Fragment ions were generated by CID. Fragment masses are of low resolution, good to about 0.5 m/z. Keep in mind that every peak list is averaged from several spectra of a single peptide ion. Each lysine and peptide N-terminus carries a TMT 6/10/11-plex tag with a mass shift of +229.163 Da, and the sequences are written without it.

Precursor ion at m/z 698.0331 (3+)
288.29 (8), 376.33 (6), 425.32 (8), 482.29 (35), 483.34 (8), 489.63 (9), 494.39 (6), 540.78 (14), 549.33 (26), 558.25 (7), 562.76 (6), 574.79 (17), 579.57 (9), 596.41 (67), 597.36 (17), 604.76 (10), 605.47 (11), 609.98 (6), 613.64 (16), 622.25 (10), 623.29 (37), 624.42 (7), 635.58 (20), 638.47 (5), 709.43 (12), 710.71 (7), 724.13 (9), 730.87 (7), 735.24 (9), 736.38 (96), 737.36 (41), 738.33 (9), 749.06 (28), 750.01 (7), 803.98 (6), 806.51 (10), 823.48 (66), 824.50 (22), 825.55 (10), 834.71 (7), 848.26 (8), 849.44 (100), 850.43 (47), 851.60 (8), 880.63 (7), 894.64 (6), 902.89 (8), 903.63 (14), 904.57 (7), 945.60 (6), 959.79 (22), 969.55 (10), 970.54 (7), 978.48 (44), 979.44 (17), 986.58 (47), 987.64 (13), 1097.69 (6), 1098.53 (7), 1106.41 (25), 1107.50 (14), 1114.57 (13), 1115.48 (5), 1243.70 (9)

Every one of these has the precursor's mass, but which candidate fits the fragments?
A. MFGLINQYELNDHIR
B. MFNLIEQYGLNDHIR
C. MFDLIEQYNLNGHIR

C fits best. Ion matches (b and y): 5 for A, 15 for B and 19 for C.

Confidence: firm, 99%
Peaks accounted for:
- y2, 288.29
- y3, 425.32
- y4, 482.29
- y5, 596.41
- y6, 709.43
- y7, 823.48
- y8, 986.58
- y9, 1114.57
- y9^2+, 558.25
- y10, 1243.70
- y10^2+, 622.25
- y12^2+, 735.24
- b3, 623.29
- b4, 736.38
- b5, 849.44
- b6, 978.48
- b8^2+, 635.58
- b10^2+, 749.06
- b13^2+, 902.89
- b14^2+, 959.79
- y4 isotope, 483.34
- y5 isotope, 597.36
- b3 isotope, 624.42
- b4 isotope, 737.36
- y7 isotope, 824.50
- b5 isotope, 850.43
- b6 isotope, 979.44
- y8 isotope, 987.64
- y9 isotope, 1115.48